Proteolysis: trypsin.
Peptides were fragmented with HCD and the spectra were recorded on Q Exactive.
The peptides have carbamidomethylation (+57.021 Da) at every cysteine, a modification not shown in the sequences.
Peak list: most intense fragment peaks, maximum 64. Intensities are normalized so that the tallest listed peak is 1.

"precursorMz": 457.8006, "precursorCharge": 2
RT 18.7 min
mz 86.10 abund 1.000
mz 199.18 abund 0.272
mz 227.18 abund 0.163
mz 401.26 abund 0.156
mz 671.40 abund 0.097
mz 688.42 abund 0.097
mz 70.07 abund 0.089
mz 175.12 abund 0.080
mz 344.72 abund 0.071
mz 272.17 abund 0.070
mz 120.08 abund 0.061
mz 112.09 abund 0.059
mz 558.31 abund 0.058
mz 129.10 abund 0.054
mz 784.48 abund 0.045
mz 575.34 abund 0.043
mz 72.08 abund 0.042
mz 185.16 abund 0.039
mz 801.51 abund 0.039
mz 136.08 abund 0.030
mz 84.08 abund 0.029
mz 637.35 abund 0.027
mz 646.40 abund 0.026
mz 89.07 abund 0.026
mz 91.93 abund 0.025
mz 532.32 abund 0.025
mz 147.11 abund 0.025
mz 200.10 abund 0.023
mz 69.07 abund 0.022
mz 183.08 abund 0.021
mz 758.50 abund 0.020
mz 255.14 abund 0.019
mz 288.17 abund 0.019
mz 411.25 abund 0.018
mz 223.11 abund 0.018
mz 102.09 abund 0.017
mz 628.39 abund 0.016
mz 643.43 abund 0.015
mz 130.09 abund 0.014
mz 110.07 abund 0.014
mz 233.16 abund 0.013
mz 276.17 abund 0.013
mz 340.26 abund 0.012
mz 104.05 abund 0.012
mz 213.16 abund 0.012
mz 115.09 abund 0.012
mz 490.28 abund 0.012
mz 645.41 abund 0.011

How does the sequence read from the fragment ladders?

The precursor appears at m/z 457.8006 with charge 2+; its neutral mass is 913.587 Da.

y series read C-terminus first; origin at water plus a proton (19.018):
y1 175.12: +156.10 = R
y2 272.17: +97.05 = P
y4 575.34: +303.17 = tentatively F + R, order unknown
y5 688.42: +113.08 = L/I
y6 801.51: +113.09 = L/I
Last y -> MH+ (whole peptide): 113.08 = L/I

The b ions, taken from the N-terminus, build up from a proton (1.007):
b2 227.18: +226.17 = possibly L/I + L/I
b3 340.26: +113.08 = L/I
b5 643.43: +303.17 = tentatively F + R, order unknown
From: last b ion; to: whole peptide (MH+ - H2O); difference: 253.15 = tentatively P + R, order unknown

Partial sequence: LLL(303.17 Da)PR. Any L could be I.

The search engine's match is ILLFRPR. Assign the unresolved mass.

303.17 = FR (calculated 303.170)
Whole peptide: calculated 913.586 Da, measured 913.587.

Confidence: near certain
Ion assignments:
70.07 imm. P
86.10 imm. L/I
112.09 imm. R-17
120.08 imm. F
175.12 y1
199.18 a2
227.18 b2
255.14 y2-17
272.17 y2
288.17 y4^2
340.26 b3
344.72 y5^2
401.26 y6^2
411.25 y3-17
558.31 y4-17
575.34 y4
643.43 b5
671.40 y5-17
688.42 y5
784.48 y6-17
801.51 y6